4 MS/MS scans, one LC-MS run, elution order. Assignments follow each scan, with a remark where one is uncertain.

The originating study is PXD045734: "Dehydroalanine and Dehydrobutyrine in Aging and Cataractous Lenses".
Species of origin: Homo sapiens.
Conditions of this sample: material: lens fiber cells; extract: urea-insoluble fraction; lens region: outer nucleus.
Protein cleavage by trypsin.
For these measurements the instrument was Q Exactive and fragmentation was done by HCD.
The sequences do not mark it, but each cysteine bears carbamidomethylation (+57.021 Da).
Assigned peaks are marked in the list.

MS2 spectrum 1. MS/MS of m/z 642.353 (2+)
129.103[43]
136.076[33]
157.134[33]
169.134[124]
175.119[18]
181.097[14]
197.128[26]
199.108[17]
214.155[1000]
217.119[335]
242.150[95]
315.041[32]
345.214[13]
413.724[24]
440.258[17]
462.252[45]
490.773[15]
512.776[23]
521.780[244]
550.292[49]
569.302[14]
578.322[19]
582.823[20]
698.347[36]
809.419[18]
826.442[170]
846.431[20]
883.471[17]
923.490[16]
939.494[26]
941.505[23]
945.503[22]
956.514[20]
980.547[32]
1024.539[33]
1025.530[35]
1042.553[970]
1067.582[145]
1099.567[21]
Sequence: none found

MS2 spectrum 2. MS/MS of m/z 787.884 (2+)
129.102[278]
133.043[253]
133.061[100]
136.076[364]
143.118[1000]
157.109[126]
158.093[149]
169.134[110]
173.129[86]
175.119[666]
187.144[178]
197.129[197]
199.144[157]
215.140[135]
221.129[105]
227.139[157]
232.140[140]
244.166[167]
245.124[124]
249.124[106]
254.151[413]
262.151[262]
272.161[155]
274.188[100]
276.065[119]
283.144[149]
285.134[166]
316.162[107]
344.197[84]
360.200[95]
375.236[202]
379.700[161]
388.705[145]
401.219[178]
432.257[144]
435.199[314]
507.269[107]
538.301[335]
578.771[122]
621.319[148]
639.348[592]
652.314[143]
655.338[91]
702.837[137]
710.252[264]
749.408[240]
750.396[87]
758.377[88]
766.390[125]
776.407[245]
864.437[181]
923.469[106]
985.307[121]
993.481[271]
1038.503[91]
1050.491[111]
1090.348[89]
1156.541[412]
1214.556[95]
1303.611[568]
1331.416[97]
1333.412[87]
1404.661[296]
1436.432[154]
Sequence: unidentified

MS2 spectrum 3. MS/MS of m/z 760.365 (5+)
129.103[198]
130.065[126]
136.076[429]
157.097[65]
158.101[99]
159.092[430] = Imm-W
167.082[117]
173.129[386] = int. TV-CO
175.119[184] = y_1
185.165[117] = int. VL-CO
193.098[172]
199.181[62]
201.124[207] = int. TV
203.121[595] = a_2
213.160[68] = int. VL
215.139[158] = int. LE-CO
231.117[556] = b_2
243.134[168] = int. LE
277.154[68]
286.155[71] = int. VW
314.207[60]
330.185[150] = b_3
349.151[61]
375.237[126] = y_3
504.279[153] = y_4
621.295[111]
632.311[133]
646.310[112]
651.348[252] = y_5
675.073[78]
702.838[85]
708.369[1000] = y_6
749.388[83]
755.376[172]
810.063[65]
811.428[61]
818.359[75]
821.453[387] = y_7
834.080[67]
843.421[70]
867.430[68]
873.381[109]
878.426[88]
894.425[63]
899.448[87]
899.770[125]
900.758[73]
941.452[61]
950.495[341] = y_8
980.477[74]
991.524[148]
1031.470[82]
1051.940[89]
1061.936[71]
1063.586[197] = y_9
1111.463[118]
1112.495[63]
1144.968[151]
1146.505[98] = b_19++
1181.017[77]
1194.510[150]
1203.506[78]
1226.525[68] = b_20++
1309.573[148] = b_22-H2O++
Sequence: MVVWDEDGFQ(+0.98)GRRHEFTAECPSVLELGFETVR
Reliability: about even
Not ruled out: MVVWDEDGFQGRRHEFTAECPSVLELGFETVR selected as M+1 (less likely)

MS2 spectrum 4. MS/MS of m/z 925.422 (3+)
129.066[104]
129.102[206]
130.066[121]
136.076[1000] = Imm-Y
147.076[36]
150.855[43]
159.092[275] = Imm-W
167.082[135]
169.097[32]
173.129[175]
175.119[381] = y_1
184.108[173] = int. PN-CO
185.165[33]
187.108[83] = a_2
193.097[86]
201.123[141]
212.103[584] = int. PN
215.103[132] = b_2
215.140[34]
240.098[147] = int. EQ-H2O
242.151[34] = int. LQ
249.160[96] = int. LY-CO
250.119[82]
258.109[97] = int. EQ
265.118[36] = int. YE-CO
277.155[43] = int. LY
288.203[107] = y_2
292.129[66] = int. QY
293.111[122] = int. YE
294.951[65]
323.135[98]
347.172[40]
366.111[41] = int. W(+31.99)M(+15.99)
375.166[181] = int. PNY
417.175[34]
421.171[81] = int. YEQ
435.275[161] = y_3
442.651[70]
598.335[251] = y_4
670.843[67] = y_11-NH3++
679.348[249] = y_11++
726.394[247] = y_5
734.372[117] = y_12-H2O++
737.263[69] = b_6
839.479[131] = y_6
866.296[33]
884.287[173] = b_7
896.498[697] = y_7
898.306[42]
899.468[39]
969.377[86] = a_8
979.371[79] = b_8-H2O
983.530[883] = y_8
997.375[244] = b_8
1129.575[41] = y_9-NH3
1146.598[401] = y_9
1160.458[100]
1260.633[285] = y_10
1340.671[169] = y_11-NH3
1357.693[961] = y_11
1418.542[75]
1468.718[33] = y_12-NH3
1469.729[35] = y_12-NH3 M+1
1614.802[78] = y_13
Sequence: VDSGCW(+31.99)M(+15.99)LYEQPNYSGLQYFLR
Reliability: highly likely